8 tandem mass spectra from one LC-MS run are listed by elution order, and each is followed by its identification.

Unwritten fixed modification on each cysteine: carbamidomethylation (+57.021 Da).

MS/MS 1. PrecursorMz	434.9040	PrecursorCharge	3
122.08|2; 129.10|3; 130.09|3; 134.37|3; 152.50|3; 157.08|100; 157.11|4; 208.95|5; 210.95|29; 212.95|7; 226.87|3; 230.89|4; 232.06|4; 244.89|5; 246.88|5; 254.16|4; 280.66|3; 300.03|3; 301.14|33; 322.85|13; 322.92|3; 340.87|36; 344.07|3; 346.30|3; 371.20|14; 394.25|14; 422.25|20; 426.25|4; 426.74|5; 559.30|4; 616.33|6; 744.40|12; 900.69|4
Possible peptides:
  RPPAHQERPSK (0.90)
Fragment assignments:
| m/z | ion |
|---|---|
| 616.33 | y5 |
| 744.40 | y6 |
| 254.16 | b2 |
| 422.25 | b4 |
| 559.30 | b5 |
| 129.10 | y1-H2O |
| 130.09 | y1-NH3 |
| 394.25 | a4 |

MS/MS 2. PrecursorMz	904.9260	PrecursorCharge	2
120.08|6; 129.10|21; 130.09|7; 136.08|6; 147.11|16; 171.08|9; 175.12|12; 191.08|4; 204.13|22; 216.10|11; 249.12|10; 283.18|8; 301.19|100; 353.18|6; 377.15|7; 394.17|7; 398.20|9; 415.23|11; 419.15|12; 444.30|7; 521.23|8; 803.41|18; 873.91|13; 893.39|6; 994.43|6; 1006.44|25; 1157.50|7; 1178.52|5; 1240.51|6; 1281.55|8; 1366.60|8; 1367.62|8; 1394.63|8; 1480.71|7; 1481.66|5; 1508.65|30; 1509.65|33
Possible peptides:
  TEFDREIDMGSLNPGK (0.90)
Fragment assignments:
| m/z | ion |
|---|---|
| 147.11 | y1 |
| 204.13 | y2 |
| 301.19 | y3 |
| 415.23 | y4 |
| 803.41 | y8 |
| 1006.44 | b8 |
| 1281.55 | b11 |
| 1394.63 | b12 |
| 1508.65 | b13 |
| 129.10 | y1-H2O |
| 130.09 | y1-NH3 |
| 283.18 | y3-H2O |
| 398.20 | y4-NH3 |
| 120.08 | immonium F |
| 1509.65 | b13+i |

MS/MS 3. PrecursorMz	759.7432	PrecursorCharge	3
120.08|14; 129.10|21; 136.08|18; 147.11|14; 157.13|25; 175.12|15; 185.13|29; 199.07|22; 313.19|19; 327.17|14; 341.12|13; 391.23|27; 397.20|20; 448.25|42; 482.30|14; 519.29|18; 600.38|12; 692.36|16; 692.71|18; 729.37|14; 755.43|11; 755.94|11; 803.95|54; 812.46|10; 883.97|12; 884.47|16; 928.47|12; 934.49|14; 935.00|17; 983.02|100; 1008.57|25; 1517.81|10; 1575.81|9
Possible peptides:
  IAQPTCPPARPASALNLAGPFK (0.90)
Fragment assignments:
| m/z | ion |
|---|---|
| 147.11 | y1 |
| 391.23 | y3 |
| 448.25 | y4 |
| 519.29 | y5 |
| 755.43 | y15(2+) |
| 803.95 | y16(2+) |
| 883.97 | y17(2+) |
| 934.49 | y18(2+) |
| 983.02 | y19(2+) |
| 185.13 | b2 |
| 313.19 | b3 |
| 129.10 | y1-H2O |
| 935.00 | b19-H2O(2+) |
| 157.13 | a2 |
| 120.08 | immonium F |
| 884.47 | y17(2+)+i |

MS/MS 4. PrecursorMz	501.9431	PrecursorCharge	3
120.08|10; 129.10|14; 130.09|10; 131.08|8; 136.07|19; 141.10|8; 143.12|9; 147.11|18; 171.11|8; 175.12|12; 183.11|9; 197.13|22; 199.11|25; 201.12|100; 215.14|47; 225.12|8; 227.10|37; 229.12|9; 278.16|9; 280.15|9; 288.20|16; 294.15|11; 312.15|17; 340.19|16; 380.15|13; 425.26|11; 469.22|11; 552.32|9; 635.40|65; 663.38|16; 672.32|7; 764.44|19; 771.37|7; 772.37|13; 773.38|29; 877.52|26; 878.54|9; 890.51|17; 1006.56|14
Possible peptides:
  EISAPELEPLHLR (0.99)
Fragment assignments:
| m/z | ion |
|---|---|
| 175.12 | y1 |
| 288.20 | y2 |
| 425.26 | y3 |
| 635.40 | y5 |
| 764.44 | y6 |
| 877.52 | y7 |
| 1006.56 | y8 |
| 552.32 | y9(2+) |
| 225.12 | b2-H2O |
| 312.15 | b3-H2O |
| 215.14 | a2 |
| 340.19 | int PEL |

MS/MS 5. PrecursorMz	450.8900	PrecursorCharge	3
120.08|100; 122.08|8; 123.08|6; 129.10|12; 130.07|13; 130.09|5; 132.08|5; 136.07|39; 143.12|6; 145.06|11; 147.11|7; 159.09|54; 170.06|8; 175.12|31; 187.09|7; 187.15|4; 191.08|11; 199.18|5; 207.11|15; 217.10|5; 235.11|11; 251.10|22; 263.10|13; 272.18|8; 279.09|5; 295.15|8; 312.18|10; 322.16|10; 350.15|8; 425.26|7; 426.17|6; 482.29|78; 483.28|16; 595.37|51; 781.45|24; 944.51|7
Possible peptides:
  GSFDYWIGLHR (0.99)
Fragment assignments:
| m/z | ion |
|---|---|
| 175.12 | y1 |
| 312.18 | y2 |
| 425.26 | y3 |
| 482.29 | y4 |
| 595.37 | y5 |
| 781.45 | y6 |
| 944.51 | y7 |
| 145.06 | b2 |
| 295.15 | y2-NH3 |
| 207.11 | int SF-CO |
| 217.10 | int SF-H2O |
| 235.11 | int SF |
| 322.16 | int YW-CO |
| 350.15 | int YW |
| 426.17 | int FDY |
| 120.08 | immonium F |
| 136.07 | immonium Y |
| 159.09 | immonium W |

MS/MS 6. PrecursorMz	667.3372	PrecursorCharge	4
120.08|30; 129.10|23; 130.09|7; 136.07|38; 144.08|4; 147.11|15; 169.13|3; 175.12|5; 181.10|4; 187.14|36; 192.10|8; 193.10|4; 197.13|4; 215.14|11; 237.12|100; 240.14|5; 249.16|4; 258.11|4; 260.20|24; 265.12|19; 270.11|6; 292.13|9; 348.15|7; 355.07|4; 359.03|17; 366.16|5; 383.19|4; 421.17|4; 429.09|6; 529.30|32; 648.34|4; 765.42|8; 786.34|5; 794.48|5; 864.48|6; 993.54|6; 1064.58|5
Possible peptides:
  TYTIYQELEKDFAAEVVHPGDLK (0.90)
Fragment assignments:
| m/z | ion |
|---|---|
| 147.11 | y1 |
| 260.20 | y2 |
| 529.30 | y5 |
| 765.42 | y7 |
| 864.48 | y8 |
| 993.54 | y9 |
| 1064.58 | y10 |
| 265.12 | b2 |
| 366.16 | b3 |
| 129.10 | y1-H2O |
| 130.09 | y1-NH3 |
| 648.34 | y6-H2O |
| 348.15 | b3-H2O |
| 237.12 | a2 |
| 187.14 | int TI-CO |
| 197.13 | int TI-H2O |
| 215.14 | int TI |
| 258.11 | int QE |
| 270.11 | int PGD |
| 292.13 | int YQ |
| 383.19 | int PGDL |
| 421.17 | int YQE |
| 120.08 | immonium F |
| 136.07 | immonium Y |

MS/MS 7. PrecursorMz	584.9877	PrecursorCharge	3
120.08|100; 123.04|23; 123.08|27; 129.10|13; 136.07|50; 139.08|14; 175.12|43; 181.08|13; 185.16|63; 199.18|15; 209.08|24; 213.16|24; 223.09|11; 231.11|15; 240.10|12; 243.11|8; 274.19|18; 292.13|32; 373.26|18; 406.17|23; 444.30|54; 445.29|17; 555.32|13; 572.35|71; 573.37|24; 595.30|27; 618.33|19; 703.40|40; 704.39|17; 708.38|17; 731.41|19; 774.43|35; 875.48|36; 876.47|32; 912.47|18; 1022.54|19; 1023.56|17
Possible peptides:
  LVYQNIFTAMQAVVR (0.99)
Fragment assignments:
| m/z | ion |
|---|---|
| 175.12 | y1 |
| 274.19 | y2 |
| 373.26 | y3 |
| 444.30 | y4 |
| 572.35 | y5 |
| 703.40 | y6 |
| 774.43 | y7 |
| 875.48 | y8 |
| 1022.54 | y9 |
| 213.16 | b2 |
| 618.33 | b5 |
| 731.41 | b6 |
| 555.32 | y5-NH3 |
| 185.16 | a2 |
| 292.13 | int YQ |
| 120.08 | immonium F |
| 136.07 | immonium Y |

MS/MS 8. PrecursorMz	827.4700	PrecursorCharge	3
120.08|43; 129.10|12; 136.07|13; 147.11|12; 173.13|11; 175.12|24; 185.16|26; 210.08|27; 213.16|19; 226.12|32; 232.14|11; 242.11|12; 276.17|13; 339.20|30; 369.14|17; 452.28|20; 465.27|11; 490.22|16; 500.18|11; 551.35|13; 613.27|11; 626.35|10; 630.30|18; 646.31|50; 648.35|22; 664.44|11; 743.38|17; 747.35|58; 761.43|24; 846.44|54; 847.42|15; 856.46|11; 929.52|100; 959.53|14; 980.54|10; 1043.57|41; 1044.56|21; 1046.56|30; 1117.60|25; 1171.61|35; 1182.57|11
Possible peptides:
  VLPQLISSITASVQNPALCLVTR (0.90)
Fragment assignments:
| m/z | ion |
|---|---|
| 175.12 | y1 |
| 276.17 | y2 |
| 648.35 | y5 |
| 761.43 | y6 |
| 929.52 | y8 |
| 465.27 | y8(2+) |
| 1043.57 | y9 |
| 1171.61 | y10 |
| 213.16 | b2 |
| 551.35 | b5 |
| 664.44 | b6 |
| 856.46 | y16-H2O(2+) |
| 185.16 | a2 |
| 339.20 | int LPQ |
| 452.28 | int LPQL |

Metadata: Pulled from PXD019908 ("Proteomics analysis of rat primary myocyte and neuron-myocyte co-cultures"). Species sampled: Rattus norvegicus. Cleavage enzyme: trypsin. Acquired on Q Exactive.